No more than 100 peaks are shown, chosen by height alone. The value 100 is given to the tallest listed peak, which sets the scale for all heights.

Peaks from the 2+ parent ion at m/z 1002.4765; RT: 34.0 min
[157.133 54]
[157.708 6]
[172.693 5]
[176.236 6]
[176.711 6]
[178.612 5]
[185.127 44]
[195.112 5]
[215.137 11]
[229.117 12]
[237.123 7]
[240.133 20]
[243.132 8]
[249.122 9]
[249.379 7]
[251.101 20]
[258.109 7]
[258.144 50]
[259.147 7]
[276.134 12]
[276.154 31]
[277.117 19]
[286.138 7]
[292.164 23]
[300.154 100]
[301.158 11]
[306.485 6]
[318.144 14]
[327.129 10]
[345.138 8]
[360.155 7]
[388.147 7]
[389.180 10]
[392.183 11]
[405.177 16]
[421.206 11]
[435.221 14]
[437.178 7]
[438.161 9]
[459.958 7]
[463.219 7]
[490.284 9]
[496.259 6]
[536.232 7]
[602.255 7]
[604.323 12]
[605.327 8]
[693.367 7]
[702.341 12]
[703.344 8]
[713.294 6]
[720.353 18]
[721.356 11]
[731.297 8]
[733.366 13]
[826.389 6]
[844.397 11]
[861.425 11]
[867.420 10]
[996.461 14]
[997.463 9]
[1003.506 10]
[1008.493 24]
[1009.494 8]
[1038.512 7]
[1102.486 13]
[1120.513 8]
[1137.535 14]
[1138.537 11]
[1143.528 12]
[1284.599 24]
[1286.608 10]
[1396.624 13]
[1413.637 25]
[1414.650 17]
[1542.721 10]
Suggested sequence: ALDYKEFEFQENTIEK 99%
Modifications: none | Elemental formula: C91H134N20O31 | Monoisotopic mass: 2002.9524 Da | Bonds covered: 12 of 15 | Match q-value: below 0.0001 | From protein: Uncharacterized protein (Fjoh_3305, A5FEP7) | Residues: 140-155 | Neutral mass: 2002.938 Da | Residues whose order the peaks leave open: A1-L2, T13-I14, E15-K16
Marked peaks: 276.154 is y2, 490.284 is y4, 604.323 is y5, 733.366 is y6, 861.425 is y7, 1008.493 is y8, 1137.535 is y9, 1284.599 is y10, 1413.637 is y11, 185.127 is b2, 300.154 is b3, 463.219 is b4, 720.353 is b6, 867.420 is b7, 996.461 is b8, 1143.528 is b9, 258.144 is y2-H2O, 844.397 is y7-NH3, 1120.513 is y9-NH3, 1396.624 is y11-NH3, 702.341 is b6-H2O, 157.133 is a2, 435.221 is a4, 215.137 is internal TI, 229.117 is internal LD, 243.132 is internal IE, 249.122 is internal EF-CO, 258.109 is internal QE, 276.134 is internal FQ, 277.117 is internal EF, 292.164 is internal YK, 327.129 is internal ENT-H2O, 345.138 is internal ENT, 405.177 is internal EFQ, 421.206 is internal YKE, 536.232 is internal DYKE, 259.147 is y2-H2O iso1, 301.158 is b3 iso1, 605.327 is y5 iso1, 703.344 is b6-H2O iso1, 721.356 is b6 iso1, 997.463 is b8 iso1, 1009.494 is y8 iso1, 1138.537 is y9 iso1, 1414.650 is y11 iso1

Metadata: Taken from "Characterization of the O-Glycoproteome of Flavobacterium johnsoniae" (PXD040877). The sample comes from Flavobacterium johnsoniae UW101. Protease used: trypsin. Acquisition was done on Orbitrap Fusion Lumos.